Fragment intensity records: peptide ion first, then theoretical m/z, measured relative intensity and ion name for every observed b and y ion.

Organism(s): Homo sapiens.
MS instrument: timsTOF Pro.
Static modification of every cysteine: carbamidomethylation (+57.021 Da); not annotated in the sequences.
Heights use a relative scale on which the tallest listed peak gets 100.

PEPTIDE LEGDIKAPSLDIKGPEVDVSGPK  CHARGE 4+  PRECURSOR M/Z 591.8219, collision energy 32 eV
243.134 36 b2
244.166 35 y2
301.187 38 y3
388.219 45 y4
464.243 100 y9++
487.287 53 y5
556.801 40 y11++
570.301 7 b11++
602.314 14 y6
613.343 63 y12++
727.398 28 b7
830.425 23 y8
854.959 47 y17++
927.478 34 y9
984.500 15 y10
1112.595 14 y11
1139.594 7 b11
1225.679 14 y12
1340.706 7 y13
1453.790 8 y14

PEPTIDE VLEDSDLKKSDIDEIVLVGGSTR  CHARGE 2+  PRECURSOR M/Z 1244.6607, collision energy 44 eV
477.242 81 y5
659.288 15 b6
1028.562 100 b9
1030.589 37 y10
1460.759 47 y14

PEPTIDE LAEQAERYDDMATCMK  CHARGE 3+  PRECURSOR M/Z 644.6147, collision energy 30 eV
278.153 23 y2
314.171 29 b3
438.184 39 y3
538.754 49 b9++
539.232 56 y4
596.267 100 b10++
610.269 23 y5
645.767 38 y10++
710.289 49 y11++
741.309 9 y6
745.807 40 y12++
809.837 52 y13++
856.336 34 y7
874.358 32 y14++
893.366 31 b15++
909.876 86 y15++
971.363 22 y8
1134.426 8 y9
1191.528 38 b10
1494.653 8 b13

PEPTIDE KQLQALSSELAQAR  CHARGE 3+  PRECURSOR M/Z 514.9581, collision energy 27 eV
246.156 72 y2
374.215 51 y3
445.252 13 y4
498.303 100 b4
558.336 72 y5
569.341 74 b5
585.330 37 b11++
682.425 31 b6
687.378 31 y6
856.489 35 b8
985.531 71 b9

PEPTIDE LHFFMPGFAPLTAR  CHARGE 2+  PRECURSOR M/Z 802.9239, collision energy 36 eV
251.150 77 b2
398.219 62 b3
545.287 70 b4
557.341 100 y5
628.378 39 y6
676.328 65 b5
773.380 34 b6
775.446 28 y7
832.468 26 y8
929.520 86 y9
1048.507 51 b9
1060.561 26 y10
1207.629 49 y11
1354.698 38 y12